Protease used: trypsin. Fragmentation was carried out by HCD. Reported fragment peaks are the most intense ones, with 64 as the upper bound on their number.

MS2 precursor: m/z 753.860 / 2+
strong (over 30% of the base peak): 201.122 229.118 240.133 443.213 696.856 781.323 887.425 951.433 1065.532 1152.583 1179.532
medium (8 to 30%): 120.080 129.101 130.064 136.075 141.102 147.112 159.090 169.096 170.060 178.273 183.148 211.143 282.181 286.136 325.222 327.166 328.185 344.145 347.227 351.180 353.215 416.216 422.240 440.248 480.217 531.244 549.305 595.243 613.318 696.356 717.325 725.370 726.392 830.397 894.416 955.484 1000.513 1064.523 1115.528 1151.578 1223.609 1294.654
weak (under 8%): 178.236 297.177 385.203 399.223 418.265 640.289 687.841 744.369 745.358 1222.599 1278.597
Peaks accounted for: -
Leading candidate: none found
Observed mass: 1505.705 Da